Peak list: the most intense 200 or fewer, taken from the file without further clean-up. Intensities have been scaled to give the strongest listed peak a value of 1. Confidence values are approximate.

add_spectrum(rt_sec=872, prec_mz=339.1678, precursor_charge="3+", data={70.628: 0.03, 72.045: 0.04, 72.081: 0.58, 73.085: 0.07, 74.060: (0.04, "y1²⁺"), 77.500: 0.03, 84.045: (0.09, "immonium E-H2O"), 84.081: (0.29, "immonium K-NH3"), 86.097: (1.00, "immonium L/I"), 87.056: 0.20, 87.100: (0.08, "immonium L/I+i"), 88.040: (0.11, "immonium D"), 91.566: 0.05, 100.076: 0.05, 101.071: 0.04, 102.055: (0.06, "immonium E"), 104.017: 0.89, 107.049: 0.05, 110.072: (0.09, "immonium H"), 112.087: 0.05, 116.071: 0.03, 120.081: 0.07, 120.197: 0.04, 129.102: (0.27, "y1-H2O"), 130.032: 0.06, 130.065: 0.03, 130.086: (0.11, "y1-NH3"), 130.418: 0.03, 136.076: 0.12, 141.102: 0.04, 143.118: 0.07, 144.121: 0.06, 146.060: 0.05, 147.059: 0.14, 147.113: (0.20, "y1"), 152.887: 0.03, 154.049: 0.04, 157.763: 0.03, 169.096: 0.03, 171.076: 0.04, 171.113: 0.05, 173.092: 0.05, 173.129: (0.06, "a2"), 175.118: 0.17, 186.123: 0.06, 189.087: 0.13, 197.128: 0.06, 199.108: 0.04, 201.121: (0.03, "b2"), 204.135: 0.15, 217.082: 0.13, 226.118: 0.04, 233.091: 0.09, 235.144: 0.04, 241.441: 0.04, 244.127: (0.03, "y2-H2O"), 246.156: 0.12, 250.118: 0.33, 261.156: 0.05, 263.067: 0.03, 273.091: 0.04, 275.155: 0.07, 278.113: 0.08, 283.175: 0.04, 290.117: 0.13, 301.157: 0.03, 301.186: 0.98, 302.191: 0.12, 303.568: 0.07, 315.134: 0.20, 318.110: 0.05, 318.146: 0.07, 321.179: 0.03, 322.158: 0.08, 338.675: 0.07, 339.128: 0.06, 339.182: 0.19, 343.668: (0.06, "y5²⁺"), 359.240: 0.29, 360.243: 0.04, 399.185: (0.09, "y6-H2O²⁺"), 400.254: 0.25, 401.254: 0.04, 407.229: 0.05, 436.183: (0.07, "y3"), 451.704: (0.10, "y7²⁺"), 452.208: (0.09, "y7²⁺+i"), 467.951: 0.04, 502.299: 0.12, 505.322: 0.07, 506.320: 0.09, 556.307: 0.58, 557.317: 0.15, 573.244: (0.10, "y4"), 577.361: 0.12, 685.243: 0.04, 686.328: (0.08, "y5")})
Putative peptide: LSELHC[+71.0371]DK, probability 0.98
Modifications: propionamide on C6 | Precursor mass error: +1.1 ppm | Bond coverage: 6 of 7 | Precursor neutral mass: 1014.482 Da | Order not fixed by the main ion series: C6-D7

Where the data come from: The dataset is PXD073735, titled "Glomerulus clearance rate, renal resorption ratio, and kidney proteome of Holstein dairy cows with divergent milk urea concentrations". Origin (species): Bos taurus. Conditions of this sample: strain: German Holstein; material: kidney cortex and medulla; medium: total mixed ration, 15% crude protein. Digested with trypsin. Data were collected on Q Exactive HF.